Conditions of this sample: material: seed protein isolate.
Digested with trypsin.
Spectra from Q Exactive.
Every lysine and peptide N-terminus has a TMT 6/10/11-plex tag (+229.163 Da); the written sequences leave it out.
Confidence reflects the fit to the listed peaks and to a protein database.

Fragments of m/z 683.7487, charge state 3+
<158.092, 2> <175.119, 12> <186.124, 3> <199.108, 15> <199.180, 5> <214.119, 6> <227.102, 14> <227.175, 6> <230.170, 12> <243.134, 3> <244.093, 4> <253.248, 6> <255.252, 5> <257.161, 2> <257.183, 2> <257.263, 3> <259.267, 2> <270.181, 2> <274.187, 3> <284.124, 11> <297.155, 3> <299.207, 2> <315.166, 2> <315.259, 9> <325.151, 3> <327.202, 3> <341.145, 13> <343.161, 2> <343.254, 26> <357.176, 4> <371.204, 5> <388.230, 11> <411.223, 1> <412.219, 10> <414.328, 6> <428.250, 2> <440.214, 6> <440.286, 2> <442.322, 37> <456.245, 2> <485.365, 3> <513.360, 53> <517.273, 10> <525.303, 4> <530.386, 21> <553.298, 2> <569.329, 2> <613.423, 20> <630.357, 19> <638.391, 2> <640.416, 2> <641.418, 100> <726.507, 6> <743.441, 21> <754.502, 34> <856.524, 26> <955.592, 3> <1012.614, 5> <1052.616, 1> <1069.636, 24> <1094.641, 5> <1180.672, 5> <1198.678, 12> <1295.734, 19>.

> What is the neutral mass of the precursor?
First m/z − 1.00728, then × 3: 2048.224 Da.

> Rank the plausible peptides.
{"LVAQIPEGGVLLLENVR": 0.99}

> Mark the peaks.
b4 = 641.418, b3 = 513.360, b2 = 442.322, b5 = 754.502, b1 = 343.254, y7 = 856.524, y10 = 1069.636, y6 = 743.441, a4 = 613.423, y12 = 1295.734, y5 = 630.357, internal PE-CO = 199.108, internal PE = 227.102, internal PEGG = 341.145, intact tag = 230.170, y11 = 1198.678, y1 = 175.119, internal PEG = 284.124, y3 = 388.230, y4 = 517.273, a1 = 315.259, a5 = 726.507, internal NV = 214.119, internal PEGGV = 440.214, a2 = 414.328, internal LL = 227.175, y9 = 1012.614, internal LL-CO = 199.180, y3-NH3 = 371.204, y11-H2O = 1180.672, b9 = 1094.641, internal EN = 244.093, internal LEN = 357.176, y2 = 274.187, a3 = 485.365, y8 = 955.592, internal NV-CO = 186.124, internal ENV-H2O = 325.151, internal GGVL = 327.202, internal LE = 243.134, internal LENV = 456.245, internal PEGGVL = 553.298, y2-NH3 = 257.161, y1-NH3 = 158.092, internal ENV = 343.161, internal GVL = 270.181, y10-NH3 = 1052.616

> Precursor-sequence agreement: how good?
m/z calculated: 683.7472. Resulting error: +2.2 ppm.